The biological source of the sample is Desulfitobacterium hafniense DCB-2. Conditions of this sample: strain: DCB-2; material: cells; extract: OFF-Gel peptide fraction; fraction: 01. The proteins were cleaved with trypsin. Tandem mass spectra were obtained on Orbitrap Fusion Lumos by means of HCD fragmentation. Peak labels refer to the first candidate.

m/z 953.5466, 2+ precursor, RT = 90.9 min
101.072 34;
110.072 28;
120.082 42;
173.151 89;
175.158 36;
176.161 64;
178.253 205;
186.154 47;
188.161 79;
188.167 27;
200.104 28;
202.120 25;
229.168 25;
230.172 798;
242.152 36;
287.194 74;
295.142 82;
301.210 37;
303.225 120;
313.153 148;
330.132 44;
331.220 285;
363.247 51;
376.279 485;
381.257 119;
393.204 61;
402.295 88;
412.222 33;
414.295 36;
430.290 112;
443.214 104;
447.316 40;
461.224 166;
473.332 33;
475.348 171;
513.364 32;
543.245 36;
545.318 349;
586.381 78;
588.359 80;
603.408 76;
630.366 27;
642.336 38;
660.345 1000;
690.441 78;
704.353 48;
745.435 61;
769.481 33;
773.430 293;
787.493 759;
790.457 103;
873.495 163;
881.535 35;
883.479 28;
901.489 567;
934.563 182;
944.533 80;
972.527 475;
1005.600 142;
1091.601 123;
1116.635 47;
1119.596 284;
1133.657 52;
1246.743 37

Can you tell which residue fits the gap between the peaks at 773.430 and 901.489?
The spacing of 128.059 matches glutamine (Q), whose residue mass is 128.059.

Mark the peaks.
[(376.28, "y1 +K[TMT6plex]"), (475.35, "y2 +V"), (603.41, "y3 +Q"), (690.44, "y4 +S"), (787.49, "y5 +P"), (934.56, "y6 +F"), (1005.60, "y7 +A"), (1133.66, "y8 +Q"), (1246.74, "y9 +L"), (331.22, "b1 +[TMT6plex]-T"), (430.29, "b2 +V"), (545.32, "b3 +D"), (660.35, "b4 +D"), (773.43, "b5 +L"), (901.49, "b6 +Q"), (972.53, "b7 +A"), (1119.60, "b8 +F"), (586.38, "y3-NH3"), (769.48, "y5-H2O"), (1116.64, "y8-NH3"), (642.34, "b4-H2O"), (883.48, "b6-H2O"), (303.23, "a1"), (402.30, "a2"), (745.44, "a5"), (873.50, "a6"), (1091.60, "a8"), (944.53, "precursor-H2O^2"), (200.10, "int QA"), (242.15, "int LQ"), (295.14, "int PSQ-H2O"), (313.15, "int PSQ"), (330.13, "int VDD"), (412.22, "int PSQV"), (443.21, "int VDDL"), (101.07, "Imm-Q"), (120.08, "Imm-F"), (230.17, "intact tag")]

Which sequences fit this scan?
[TMT6plex]-TVDDLQAFPSQVK[TMT6plex] (very strong)